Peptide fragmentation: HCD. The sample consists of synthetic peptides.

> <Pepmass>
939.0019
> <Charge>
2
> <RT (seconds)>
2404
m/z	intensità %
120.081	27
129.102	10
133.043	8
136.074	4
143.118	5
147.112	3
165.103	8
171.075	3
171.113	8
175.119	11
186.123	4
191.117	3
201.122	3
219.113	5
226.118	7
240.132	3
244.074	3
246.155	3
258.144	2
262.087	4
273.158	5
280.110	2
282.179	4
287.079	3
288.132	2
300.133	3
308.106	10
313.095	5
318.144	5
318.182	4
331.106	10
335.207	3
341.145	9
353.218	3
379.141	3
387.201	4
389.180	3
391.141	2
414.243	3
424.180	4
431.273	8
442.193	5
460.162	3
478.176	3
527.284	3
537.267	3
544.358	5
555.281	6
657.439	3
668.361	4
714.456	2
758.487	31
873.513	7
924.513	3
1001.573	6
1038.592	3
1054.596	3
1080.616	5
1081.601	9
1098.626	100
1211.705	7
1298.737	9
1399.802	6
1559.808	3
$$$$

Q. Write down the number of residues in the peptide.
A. It has 17 residues.

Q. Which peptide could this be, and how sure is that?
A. VAFC[+57.0215]TSIPQDTLLGKAR
Estimated confidence: 99%

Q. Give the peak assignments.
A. y1 (175.119), y2 (246.155), y4 (431.273), y5 (544.358), y6 (657.439), y7 (758.487), y8 (873.513), y9 (1001.573), y10 (1098.626), y11 (1211.705), y12 (1298.737), y13 (1399.802), y14 (1559.808), b2 (171.113), b3 (318.182), y4-17 (414.243), y10-18 (1080.616), y10-17 (1081.601), a2 (143.118), internal GK (186.123), internal AF-28 (191.117), internal SI (201.122), internal AF (219.113), internal PQ (226.118), internal C[+57.0215]T-18 (244.074), internal C[+57.0215]T (262.087), internal FC[+57.0215]-28 (280.110), internal FC[+57.0215] (308.106), internal PQD (341.145), internal AFC[+57.0215] (379.141), internal PQDT (442.193), internal PQDTL (555.281), internal PQDTLL (668.361), Imm-F (120.081), Imm-C(cam) (133.043)

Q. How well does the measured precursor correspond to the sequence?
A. The m/z calculates to 939.0011, so the error is +0.8 ppm.

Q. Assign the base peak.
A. m/z 1098.626 is y10: the last 10 residues (PQDTLLGKAR), charge 1+.

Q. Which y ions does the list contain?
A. y1, y2, y4, y5, y6, y7, y8, y9, y10, y11, y12, y13 and y14.